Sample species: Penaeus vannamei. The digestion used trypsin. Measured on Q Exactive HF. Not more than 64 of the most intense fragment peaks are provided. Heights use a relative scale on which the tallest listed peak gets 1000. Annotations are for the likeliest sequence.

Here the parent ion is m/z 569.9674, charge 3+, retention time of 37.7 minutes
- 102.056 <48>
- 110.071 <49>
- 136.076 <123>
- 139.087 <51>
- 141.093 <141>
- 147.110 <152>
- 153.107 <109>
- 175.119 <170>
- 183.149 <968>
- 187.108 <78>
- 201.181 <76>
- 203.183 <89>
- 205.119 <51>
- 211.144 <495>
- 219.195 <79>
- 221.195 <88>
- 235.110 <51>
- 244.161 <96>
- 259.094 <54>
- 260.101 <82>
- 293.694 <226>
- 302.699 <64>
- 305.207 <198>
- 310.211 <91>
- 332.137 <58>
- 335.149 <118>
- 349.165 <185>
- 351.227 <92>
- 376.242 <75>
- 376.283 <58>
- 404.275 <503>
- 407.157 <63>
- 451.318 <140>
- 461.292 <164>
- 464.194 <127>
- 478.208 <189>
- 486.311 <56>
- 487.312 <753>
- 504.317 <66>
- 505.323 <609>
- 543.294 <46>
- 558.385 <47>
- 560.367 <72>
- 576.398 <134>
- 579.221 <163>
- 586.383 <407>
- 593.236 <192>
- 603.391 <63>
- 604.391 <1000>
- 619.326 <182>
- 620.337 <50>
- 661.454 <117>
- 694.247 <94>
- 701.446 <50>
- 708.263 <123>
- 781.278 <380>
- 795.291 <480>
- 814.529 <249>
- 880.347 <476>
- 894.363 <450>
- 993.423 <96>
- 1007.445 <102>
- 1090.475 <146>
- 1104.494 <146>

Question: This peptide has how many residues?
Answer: 12 residues in total.

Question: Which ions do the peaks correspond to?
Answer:
604.391: b3
183.149: PI-CO internal
487.312: b2-H2O
505.323: b2
404.275: b1
211.144: PI internal
795.291: y6
894.363: y7
586.383: b3-H2O
814.529: b5
593.236: y4
478.208: y3
349.165: y2
175.119: y1
1104.494: y9
576.398: a3
708.263: y5
1007.445: y8
310.211: VPI internal
187.108: VS internal
376.283: a1
332.137: y2-NH3
701.446: b4
102.056: immonium E

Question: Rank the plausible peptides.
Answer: (itraq8)-VTVPIVSDDEC(pam)R - highly likely, 90%

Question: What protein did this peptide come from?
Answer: Trypsin (C7M84_012957, A0A3R7M720), residues 179 to 190; the same sequence is also encoded elsewhere (other genes: 6).

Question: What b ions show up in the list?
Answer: b1, b2, b3, b4 and b5.

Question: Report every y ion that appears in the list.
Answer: y1, y2, y3, y4, y5, y6, y7, y8 and y9.